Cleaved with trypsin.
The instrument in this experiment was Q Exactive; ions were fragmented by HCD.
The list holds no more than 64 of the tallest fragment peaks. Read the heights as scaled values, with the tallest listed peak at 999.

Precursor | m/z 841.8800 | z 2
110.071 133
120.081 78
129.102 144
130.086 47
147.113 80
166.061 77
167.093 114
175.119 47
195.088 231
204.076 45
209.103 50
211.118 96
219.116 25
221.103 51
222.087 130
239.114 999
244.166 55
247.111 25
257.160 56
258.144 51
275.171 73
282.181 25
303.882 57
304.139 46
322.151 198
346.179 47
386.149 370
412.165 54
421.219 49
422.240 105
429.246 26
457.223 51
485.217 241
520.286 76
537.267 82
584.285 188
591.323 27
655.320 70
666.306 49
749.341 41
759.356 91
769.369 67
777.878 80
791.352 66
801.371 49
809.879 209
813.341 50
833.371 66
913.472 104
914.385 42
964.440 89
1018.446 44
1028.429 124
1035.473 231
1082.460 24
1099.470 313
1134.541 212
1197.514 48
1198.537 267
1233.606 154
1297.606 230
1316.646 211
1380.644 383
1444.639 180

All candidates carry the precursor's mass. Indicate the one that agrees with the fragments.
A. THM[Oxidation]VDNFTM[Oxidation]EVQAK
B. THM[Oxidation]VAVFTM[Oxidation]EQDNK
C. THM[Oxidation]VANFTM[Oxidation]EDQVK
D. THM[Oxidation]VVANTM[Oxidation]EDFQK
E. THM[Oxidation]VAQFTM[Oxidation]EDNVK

Best fit: D
Number of matched b and y ions: 8 for A, 10 for B, 8 for C, 19 for D and 8 for E.

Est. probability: 0.99
Annotated peaks:
239.11	b2
1380.64	y12-CH4SO
386.15	b3
1099.47	y9
1198.54	y10
485.22	b4
1035.47	y9-CH4SO
1297.61	y11
1134.54	y10-CH4SO
809.88	parent-CH4SO^2
322.15	b3-CH4SO
584.29	b5
1444.64	y12
1233.61	y11-CH4SO
129.10	y1-H2O
110.07	imm H
1028.43	y8
422.24	y3
211.12	a2
759.36	y13-CH4SO^2
964.44	y8-CH4SO
537.27	y4
147.11	y1
120.08	imm F
520.29	b5-CH4SO
275.17	y2
655.32	b6
769.37	b7
833.37	parent-NH3^2
791.35	y13^2
257.16	y2-H2O
457.22	a4
221.10	b2-H2O
258.14	y2-NH3
813.34	y6
666.31	y5
421.22	b4-CH4SO
1197.51	b11-CH4SO
130.09	y1-NH3
346.18	int M[Oxidation]VV
914.39	y7
749.34	y6-CH4SO
591.32	b6-CH4SO
247.11	int M[Oxidation]V
219.12	int M[Oxidation]V-CO